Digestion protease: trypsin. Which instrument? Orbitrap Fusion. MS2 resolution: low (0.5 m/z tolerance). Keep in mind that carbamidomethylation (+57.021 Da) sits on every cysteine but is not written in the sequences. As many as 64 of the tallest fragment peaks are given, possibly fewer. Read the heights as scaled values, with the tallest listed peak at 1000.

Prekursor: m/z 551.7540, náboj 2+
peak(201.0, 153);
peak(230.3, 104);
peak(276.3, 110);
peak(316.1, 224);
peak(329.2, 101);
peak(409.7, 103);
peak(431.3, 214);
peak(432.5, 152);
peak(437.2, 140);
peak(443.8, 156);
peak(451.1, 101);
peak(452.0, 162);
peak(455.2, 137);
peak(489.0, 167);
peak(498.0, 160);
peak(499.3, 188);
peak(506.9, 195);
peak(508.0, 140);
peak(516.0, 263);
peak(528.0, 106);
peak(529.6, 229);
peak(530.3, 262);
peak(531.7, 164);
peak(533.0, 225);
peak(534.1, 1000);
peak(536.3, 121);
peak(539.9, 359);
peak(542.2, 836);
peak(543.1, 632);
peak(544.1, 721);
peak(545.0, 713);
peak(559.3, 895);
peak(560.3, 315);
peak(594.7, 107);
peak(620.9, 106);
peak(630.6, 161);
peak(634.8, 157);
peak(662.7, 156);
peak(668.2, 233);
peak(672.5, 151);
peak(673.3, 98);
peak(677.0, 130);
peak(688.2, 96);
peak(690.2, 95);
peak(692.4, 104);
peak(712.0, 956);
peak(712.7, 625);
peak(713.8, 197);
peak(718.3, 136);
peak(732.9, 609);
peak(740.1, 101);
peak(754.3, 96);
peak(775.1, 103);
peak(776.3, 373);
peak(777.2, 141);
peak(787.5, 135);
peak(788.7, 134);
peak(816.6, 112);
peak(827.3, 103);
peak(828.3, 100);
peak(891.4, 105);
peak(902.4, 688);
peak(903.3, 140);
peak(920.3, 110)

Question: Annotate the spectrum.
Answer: 276.3 y_2, 559.3 y_5, 672.5 y_6, 787.5 y_7, 902.4 y_8, 201.0 b_2, 316.1 b_3, 431.3 b_4, 544.1 b_5, 827.3 b_8, 560.3 y_5 iso1, 903.3 y_8 iso1

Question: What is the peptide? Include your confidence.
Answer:
1. AEDDLPGETR - 0.99

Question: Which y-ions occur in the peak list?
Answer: y2, y5, y6, y7 and y8.

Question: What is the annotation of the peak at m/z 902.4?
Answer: m/z 902.4 is identified as y_8, representing the last 8 residues (DDLPGETR), charge 1+.

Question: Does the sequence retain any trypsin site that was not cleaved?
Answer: No missed cleavages.

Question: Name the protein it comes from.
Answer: RCK N-terminal domain-containing protein (KP509_31G038300, A0A8T2QZ52), residues 1298 to 1307.